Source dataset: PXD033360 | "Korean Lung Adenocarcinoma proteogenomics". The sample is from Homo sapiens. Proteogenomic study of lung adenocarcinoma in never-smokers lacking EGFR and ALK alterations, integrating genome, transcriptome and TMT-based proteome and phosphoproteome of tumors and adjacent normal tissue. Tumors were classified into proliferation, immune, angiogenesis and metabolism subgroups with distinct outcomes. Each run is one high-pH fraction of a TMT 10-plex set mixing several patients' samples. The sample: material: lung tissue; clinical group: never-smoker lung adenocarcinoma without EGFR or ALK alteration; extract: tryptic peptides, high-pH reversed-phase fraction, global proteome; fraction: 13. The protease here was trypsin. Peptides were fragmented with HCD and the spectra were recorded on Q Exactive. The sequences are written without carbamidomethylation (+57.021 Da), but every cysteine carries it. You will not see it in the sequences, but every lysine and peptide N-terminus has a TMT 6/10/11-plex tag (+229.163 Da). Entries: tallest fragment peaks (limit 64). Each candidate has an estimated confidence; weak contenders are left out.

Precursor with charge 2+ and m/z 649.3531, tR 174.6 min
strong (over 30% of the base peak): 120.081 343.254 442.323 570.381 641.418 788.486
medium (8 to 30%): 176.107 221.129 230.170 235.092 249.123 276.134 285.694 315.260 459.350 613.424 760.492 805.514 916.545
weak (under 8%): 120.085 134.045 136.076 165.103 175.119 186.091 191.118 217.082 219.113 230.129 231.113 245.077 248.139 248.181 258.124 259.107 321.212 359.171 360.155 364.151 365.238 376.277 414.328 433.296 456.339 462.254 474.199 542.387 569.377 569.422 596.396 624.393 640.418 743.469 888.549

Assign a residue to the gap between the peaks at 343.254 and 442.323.
Between the peaks lies a gap of 99.069, matching valine (V), for which the residue mass is 99.068.

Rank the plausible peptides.
LVQAFQFTD [very high]

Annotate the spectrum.
y1+ = 134.045; y2+ = 235.092; b1+ = 343.254; b2+ = 442.323; b3+ = 570.381; b4+ = 641.418; b5+ = 788.486; b6+ = 916.545; y2-H2O+ = 217.082; y3-H2O+ = 364.151; b4-NH3+ = 624.393; a1+ = 315.260; a2+ = 414.328; a3+ = 542.387; a4+ = 613.424; a5+ = 760.492; a6+ = 888.549; internal AF-CO = 191.118; internal AF = 219.113; internal FT-CO = 221.129; internal FT-H2O = 231.113; internal FQ-CO = 248.139; internal FT = 249.123; internal FQ = 276.134; imm(F) = 120.081; cleaved tag = 230.170